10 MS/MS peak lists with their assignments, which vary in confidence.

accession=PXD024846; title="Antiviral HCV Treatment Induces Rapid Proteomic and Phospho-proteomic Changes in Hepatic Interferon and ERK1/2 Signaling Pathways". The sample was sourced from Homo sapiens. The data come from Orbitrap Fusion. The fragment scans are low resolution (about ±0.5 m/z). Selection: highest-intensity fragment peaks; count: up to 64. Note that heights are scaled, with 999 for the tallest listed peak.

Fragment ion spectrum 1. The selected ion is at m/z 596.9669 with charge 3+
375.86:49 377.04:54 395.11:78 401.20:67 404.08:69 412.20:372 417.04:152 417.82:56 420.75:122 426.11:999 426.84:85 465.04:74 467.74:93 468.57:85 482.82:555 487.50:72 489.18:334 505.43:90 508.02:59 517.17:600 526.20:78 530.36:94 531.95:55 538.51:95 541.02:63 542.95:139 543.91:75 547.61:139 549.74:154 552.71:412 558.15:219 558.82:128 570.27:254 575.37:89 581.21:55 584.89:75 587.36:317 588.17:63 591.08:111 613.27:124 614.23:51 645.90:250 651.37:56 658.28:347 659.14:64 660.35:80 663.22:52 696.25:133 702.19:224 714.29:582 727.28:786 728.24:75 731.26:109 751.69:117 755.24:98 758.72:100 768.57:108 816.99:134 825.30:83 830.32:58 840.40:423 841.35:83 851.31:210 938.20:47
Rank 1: (tmt)-YGYTHLS(ph)AGELLR
Certainty: confident
Peak annotations:
m/z 401.20: y(3)
m/z 420.75: y(8)-98(2+)
m/z 426.11: b(5)(2+)
m/z 482.82: b(6)(2+)
m/z 489.18: y(9)-98(2+)
m/z 517.17: b(7)-98(2+)
m/z 530.36: y(4)
m/z 538.51: y(9)(2+)
m/z 552.71: b(8)-98(2+)
m/z 570.27: y(5)-17
m/z 581.21: b(9)-98(2+)
m/z 587.36: y(5)
m/z 588.17: y(5) M+1
m/z 591.08: parent-18(3+)
m/z 613.27: b(3)
m/z 614.23: b(3) M+1
m/z 645.90: b(10)-98(2+)
m/z 658.28: y(6)
m/z 659.14: y(6) M+1
m/z 696.25: b(4)-18
m/z 714.29: b(4)
m/z 825.30: y(7)
m/z 851.31: b(5)

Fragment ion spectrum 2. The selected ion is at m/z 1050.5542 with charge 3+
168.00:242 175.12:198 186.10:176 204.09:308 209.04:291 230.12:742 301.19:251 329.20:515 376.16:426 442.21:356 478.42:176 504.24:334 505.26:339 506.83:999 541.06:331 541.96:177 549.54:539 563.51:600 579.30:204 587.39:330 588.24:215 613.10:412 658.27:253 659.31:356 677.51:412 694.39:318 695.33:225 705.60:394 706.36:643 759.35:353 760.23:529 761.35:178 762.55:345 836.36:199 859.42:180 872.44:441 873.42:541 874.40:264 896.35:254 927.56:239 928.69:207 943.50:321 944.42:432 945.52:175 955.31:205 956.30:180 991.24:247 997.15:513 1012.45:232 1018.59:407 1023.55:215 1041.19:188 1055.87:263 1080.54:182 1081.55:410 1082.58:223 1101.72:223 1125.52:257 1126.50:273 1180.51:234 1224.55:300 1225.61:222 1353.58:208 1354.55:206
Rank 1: (tmt)-VIHDNFGIVEGLM(ox)TTVHAITAT(ph)QK(tmt)
Certainty: fairly confident
Other possibilities: (tmt)-VIHDNFGIVEGLM(ox)TTVHAIT(ph)ATQK(tmt) (doubtful)
Peak annotations (top candidate):
m/z 301.19: a(1)
m/z 329.20: b(1)
m/z 376.16: y(1)
m/z 442.21: b(2)
m/z 478.42: b(6)(2+)
m/z 504.24: y(2)
m/z 506.83: b(7)(2+)
m/z 563.51: b(8)(2+)
m/z 579.30: b(3)
m/z 587.39: y(3)-98
m/z 613.10: b(9)(2+)
m/z 658.27: y(4)-98
m/z 677.51: b(10)(2+)
m/z 694.39: b(4)
m/z 759.35: y(5)-98
m/z 762.55: b(12)(2+)
m/z 836.36: b(13)(2+)
m/z 872.44: y(6)-98
m/z 943.50: y(7)-98
m/z 955.31: b(6)
m/z 1012.45: b(7)
m/z 1023.55: y(7)-18
m/z 1080.54: y(8)-98
m/z 1125.52: b(8)
m/z 1224.55: b(9)
m/z 1225.61: b(9) M+1
m/z 1353.58: b(10)

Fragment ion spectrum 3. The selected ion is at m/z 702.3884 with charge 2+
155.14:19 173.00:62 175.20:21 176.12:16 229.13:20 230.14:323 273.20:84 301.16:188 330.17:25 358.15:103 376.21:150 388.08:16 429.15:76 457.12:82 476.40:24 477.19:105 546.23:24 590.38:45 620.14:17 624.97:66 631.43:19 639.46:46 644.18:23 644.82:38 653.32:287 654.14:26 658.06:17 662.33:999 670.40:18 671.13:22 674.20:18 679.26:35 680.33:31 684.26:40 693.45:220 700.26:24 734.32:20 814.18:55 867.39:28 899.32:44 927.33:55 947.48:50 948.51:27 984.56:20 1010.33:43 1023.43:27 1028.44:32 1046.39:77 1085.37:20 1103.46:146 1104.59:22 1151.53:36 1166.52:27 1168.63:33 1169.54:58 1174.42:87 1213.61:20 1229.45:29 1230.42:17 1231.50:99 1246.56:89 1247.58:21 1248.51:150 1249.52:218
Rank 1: (tmt)-AGVY(ph)NLTK(tmt)
Certainty: confident
Peak annotations:
m/z 273.20: a(1)
m/z 301.16: b(1)
m/z 330.17: a(2)
m/z 358.15: b(2)
m/z 376.21: y(1)
m/z 429.15: a(3)
m/z 457.12: b(3)
m/z 477.19: y(2)
m/z 590.38: y(3)
m/z 693.45: parent-18(2+)
m/z 700.26: b(4)
m/z 814.18: b(5)
m/z 899.32: a(6)
m/z 927.33: b(6)
m/z 947.48: y(5)
m/z 948.51: y(5) M+1
m/z 1010.33: b(7)-18
m/z 1046.39: y(6)
m/z 1103.46: y(7)
m/z 1104.59: y(7) M+1

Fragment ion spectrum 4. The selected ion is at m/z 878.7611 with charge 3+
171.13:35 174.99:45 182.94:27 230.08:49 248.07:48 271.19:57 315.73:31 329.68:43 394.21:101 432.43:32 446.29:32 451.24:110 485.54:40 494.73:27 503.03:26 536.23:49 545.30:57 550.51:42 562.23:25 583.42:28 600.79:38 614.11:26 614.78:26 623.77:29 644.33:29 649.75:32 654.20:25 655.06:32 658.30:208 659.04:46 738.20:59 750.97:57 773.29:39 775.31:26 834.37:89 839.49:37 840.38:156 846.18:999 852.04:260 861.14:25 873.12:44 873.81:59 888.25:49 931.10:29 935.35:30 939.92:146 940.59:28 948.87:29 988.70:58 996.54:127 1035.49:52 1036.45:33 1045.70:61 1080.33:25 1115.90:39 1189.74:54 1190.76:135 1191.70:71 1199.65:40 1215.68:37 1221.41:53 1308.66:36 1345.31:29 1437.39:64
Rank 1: (tmt)-AK(tmt)ENS(ph)EESGEFDDLVSALR
Certainty: leaning
Other possibilities: (tmt)-AK(tmt)ENSEES(ph)GEFDDLVSALR (doubtful)
Peak annotations (top candidate):
m/z 174.99: y(1)
m/z 394.21: b(3)(2+)
m/z 446.29: y(4)
m/z 451.24: b(4)(2+)
m/z 545.30: y(5)
m/z 614.78: b(7)-98(2+)
m/z 658.30: y(6) or b(2)
m/z 773.29: y(7)
m/z 846.18: parent-98(3+)
m/z 873.81: b(11)(2+)
m/z 888.25: y(8)
m/z 939.92: b(13)-98(2+) or y(17)-98(2+)
m/z 996.54: b(14)-98(2+)
m/z 1035.49: y(9)
m/z 1036.45: y(9) M+1

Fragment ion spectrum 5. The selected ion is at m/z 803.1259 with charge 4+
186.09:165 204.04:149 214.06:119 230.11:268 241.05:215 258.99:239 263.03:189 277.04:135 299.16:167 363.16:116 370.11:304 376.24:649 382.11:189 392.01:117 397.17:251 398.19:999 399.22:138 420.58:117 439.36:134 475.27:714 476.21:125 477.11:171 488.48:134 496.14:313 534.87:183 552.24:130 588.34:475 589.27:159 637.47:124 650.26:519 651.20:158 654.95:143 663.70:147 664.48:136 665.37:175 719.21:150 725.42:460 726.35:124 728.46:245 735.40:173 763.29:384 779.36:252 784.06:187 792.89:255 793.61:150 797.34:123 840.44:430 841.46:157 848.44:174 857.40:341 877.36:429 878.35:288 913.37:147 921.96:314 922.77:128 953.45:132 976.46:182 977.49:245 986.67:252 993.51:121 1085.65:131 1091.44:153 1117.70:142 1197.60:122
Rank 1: (tmt)-S(ph)VPGLNVDM(ox)EEEEEEEDIDHLVK(tmt)
Certainty: confident
Peak annotations:
m/z 363.16: y(4)(2+)
m/z 376.24: y(1)
m/z 397.17: b(1)
m/z 398.19: b(2)-98
m/z 399.22: b(2)-98 M+1
m/z 475.27: y(2)
m/z 476.21: y(2) M+1
m/z 496.14: b(2)
m/z 534.87: y(7)(2+)
m/z 552.24: b(4)-98
m/z 588.34: y(3)
m/z 589.27: y(3) M+1
m/z 650.26: b(4)
m/z 651.20: b(4) M+1
m/z 665.37: b(5)-98
m/z 725.42: y(4)
m/z 726.35: y(4) M+1
m/z 728.46: y(10)(2+)
m/z 763.29: b(5)
m/z 779.36: b(6)-98
m/z 792.89: y(11)(2+)
m/z 840.44: y(5)
m/z 841.46: y(5) M+1
m/z 857.40: y(12)(2+)
m/z 877.36: b(6)
m/z 878.35: b(6) M+1
m/z 921.96: y(13)(2+)
m/z 953.45: y(6)
m/z 976.46: b(7)
m/z 986.67: y(14)(2+)
m/z 993.51: b(8)-98
m/z 1091.44: b(8)
m/z 1117.70: y(16)(2+)
m/z 1197.60: y(8)

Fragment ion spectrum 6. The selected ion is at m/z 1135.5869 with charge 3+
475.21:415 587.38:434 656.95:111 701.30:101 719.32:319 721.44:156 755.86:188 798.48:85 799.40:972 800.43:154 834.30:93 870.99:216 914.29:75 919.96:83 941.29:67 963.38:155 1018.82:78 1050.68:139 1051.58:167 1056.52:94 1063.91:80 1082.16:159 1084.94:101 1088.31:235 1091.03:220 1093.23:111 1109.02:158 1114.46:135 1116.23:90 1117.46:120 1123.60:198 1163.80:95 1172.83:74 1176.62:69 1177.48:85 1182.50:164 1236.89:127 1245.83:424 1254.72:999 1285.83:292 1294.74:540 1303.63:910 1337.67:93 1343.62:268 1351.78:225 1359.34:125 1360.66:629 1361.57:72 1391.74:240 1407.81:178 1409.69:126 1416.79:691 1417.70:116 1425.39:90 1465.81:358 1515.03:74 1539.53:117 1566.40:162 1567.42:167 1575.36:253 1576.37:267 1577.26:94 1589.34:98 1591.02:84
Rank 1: (tmt)-K(tmt)PDGVK(tmt)ES(ph)TESSNTTIEDEDVK(tmt)
Certainty: fairly confident
Other possibilities: (tmt)-K(tmt)PDGVK(tmt)EST(ph)ESSNTTIEDEDVK(tmt) (doubtful)
Peak annotations (top candidate):
m/z 475.21: y(2)
m/z 587.38: b(1)
m/z 656.95: b(6)(2+)
m/z 701.30: y(4)-18
m/z 719.32: y(4)
m/z 721.44: b(7)(2+)
m/z 755.86: b(8)-98(2+)
m/z 799.40: b(3)
m/z 800.43: b(3) M+1
m/z 834.30: y(5)
m/z 870.99: b(10)-98(2+)
m/z 914.29: b(11)-98(2+)
m/z 919.96: b(10)(2+)
m/z 963.38: y(6)
m/z 1063.91: b(13)(2+)
m/z 1114.46: b(14)(2+)
m/z 1116.23: b(15)-98(2+)
m/z 1172.83: b(16)-98(2+)
m/z 1176.62: y(17)-98(2+)
m/z 1177.48: y(8)
m/z 1254.72: y(19)-98(2+)
m/z 1294.74: b(18)-98(2+) or b(6)-18
m/z 1303.63: y(19)(2+)
m/z 1343.62: b(18)(2+)
m/z 1359.34: b(19)-98(2+)
m/z 1360.66: y(21)-98(2+) or y(20)(2+)
m/z 1409.69: y(21)(2+)
m/z 1416.79: b(20)-98(2+)
m/z 1465.81: b(20)(2+)
m/z 1515.03: b(21)(2+)

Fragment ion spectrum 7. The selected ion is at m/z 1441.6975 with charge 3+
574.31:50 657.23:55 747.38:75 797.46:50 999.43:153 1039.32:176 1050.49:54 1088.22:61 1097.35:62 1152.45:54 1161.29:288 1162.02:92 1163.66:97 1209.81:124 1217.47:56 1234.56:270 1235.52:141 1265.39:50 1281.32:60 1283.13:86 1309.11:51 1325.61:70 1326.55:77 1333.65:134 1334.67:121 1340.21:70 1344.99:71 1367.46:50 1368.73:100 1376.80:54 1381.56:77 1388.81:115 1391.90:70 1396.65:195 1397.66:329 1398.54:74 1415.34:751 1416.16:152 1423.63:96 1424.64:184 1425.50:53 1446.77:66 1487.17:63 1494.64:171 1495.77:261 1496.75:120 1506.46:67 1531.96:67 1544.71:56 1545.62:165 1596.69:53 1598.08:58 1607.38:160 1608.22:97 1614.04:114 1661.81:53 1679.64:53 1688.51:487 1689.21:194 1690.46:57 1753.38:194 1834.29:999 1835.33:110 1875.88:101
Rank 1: (tmt)-STRPGS(ph)SDINVAPGEQGPDQEETNTLVANTSNSNGLK(tmt)
Certainty: tentative
Other possibilities: (tmt)-STRPGSS(ph)DINVAPGEQGPDQEETNTLVANTSNSNGLK(tmt) (doubtful); (tmt)-S(ph)TRPGSSDINVAPGEQGPDQEETNTLVANTSNSNGLK(tmt) (doubtful); (tmt)-ST(ph)RPGSSDINVAPGEQGPDQEETNTLVANTSNSNGLK(tmt) (doubtful)
Peak annotations (top candidate):
m/z 574.31: b(3)
m/z 797.46: b(6)-98
m/z 999.43: b(8)-98
m/z 1039.32: b(19)-98(2+)
m/z 1088.22: b(19)(2+)
m/z 1097.35: b(8)
m/z 1163.66: y(9)
m/z 1209.81: y(21)(2+)
m/z 1234.56: y(10)
m/z 1235.52: y(10) M+1
m/z 1281.32: b(22)(2+)
m/z 1325.61: b(11)-98
m/z 1333.65: y(11)
m/z 1334.67: y(11) M+1
m/z 1388.81: b(24)(2+)
m/z 1396.65: b(12)-98
m/z 1415.34: y(25)(2+)
m/z 1423.63: b(11)
m/z 1494.64: b(12)
m/z 1495.77: b(26)(2+)
m/z 1531.96: b(28)-98(2+)
m/z 1545.62: b(27)(2+)
m/z 1614.04: y(29)(2+)
m/z 1661.81: y(14)
m/z 1688.51: b(30)(2+)

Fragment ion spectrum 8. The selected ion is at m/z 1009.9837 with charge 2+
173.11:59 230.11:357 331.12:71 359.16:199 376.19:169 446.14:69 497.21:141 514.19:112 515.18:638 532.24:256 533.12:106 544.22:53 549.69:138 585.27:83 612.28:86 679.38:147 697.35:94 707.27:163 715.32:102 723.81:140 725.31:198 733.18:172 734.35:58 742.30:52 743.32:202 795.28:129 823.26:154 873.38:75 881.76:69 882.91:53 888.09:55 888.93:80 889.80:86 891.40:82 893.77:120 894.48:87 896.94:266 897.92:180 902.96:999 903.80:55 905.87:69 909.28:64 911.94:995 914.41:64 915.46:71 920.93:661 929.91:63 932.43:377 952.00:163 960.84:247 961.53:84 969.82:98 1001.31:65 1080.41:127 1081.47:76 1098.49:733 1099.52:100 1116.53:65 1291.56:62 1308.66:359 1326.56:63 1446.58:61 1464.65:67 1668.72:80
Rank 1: (tmt)-ESS(ph)PIPS(ph)PTSDRK(tmt)
Certainty: fairly confident
Peak annotations:
m/z 331.12: a(1)
m/z 359.16: b(1)
m/z 376.19: y(1)
m/z 446.14: b(2)
m/z 514.19: y(2)-18
m/z 515.18: b(3)-98
m/z 532.24: y(2)
m/z 533.12: y(2) M+1
m/z 549.69: y(8)-98(2+)
m/z 585.27: a(3)
m/z 612.28: b(4)-98
m/z 725.31: b(5)-98
m/z 734.35: y(4)
m/z 795.28: a(5)
m/z 823.26: b(5)
m/z 914.41: y(6)-18
m/z 915.46: y(6)-17
m/z 932.43: y(6)
m/z 960.84: parent-98(2+)
m/z 1098.49: y(8)-98
m/z 1291.56: y(9)-18
m/z 1308.66: y(10)-98

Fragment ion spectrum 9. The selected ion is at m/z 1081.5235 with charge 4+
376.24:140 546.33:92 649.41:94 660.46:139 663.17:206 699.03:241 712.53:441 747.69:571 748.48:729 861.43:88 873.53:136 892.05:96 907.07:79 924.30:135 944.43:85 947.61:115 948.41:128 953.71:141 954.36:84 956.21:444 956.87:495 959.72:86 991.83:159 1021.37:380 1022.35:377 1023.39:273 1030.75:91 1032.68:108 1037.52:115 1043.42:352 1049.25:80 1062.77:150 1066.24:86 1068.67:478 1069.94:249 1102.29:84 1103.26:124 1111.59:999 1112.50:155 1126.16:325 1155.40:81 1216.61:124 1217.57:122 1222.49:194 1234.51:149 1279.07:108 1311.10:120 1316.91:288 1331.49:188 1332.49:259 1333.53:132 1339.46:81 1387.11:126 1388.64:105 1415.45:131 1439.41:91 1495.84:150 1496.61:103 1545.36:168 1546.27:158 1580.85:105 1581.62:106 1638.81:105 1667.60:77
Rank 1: (tmt)-STRPGSS(ph)DINVAPGEQGPDQEETNTLVANTSNSNGLK(tmt)
Certainty: tentative
Other possibilities: (tmt)-STRPGS(ph)SDINVAPGEQGPDQEETNTLVANTSNSNGLK(tmt) (doubtful); (tmt)-S(ph)TRPGSSDINVAPGEQGPDQEETNTLVANTSNSNGLK(tmt) (doubtful); (tmt)-ST(ph)RPGSSDINVAPGEQGPDQEETNTLVANTSNSNGLK(tmt) (doubtful)
Peak annotations (top candidate):
m/z 376.24: y(1)
m/z 546.33: y(3)
m/z 660.46: y(4)
m/z 663.17: b(10)(2+) or b(11)-98(2+)
m/z 699.03: b(12)-98(2+)
m/z 712.53: b(11)(2+)
m/z 747.69: y(5) or b(13)-98(2+)
m/z 861.43: y(6)
m/z 948.41: y(7)
m/z 953.71: b(16)(2+)
m/z 1030.75: b(18)(2+)
m/z 1066.24: y(18)-18(2+)
m/z 1103.26: b(20)-98(2+)
m/z 1216.61: b(21)(2+) or y(10)-18
m/z 1234.51: y(10)
m/z 1331.49: b(23)(2+)
m/z 1388.64: b(24)(2+)
m/z 1415.45: y(25)(2+)
m/z 1439.41: b(25)(2+)
m/z 1495.84: b(26)(2+)
m/z 1545.36: b(27)(2+)
m/z 1580.85: b(28)(2+)

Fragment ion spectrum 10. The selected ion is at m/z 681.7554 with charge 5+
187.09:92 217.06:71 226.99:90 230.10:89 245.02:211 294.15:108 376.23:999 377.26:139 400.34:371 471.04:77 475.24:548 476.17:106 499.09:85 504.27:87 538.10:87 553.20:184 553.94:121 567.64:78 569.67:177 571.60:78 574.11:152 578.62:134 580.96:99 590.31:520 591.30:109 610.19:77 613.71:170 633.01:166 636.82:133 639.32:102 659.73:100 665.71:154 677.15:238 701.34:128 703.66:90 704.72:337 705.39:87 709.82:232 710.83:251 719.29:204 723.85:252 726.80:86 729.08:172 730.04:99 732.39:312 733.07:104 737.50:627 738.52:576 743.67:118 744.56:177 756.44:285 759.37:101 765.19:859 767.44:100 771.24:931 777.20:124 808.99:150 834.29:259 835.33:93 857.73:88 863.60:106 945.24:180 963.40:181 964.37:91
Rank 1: (tmt)-K(tmt)PDGVK(tmt)ESTESS(ph)NTTIEDEDVK(tmt)
Certainty: doubtful
Other possibilities: (tmt)-K(tmt)PDGVK(tmt)ESTES(ph)SNTTIEDEDVK(tmt) (doubtful); (tmt)-K(tmt)PDGVK(tmt)ESTESSNTT(ph)IEDEDVK(tmt) (doubtful); (tmt)-K(tmt)PDGVK(tmt)ESTESSNT(ph)TIEDEDVK(tmt) (doubtful)
Peak annotations (top candidate):
m/z 294.15: b(1)(2+)
m/z 376.23: y(1)
m/z 377.26: y(1) M+1
m/z 400.34: b(3)(2+)
m/z 475.24: y(2)
m/z 476.17: y(2) M+1
m/z 590.31: y(3)
m/z 591.30: y(3) M+1
m/z 701.34: y(4)-18
m/z 719.29: y(4)
m/z 765.19: b(8)(2+)
m/z 834.29: y(5)
m/z 835.33: y(5) M+1
m/z 963.40: y(6)
m/z 964.37: y(6) M+1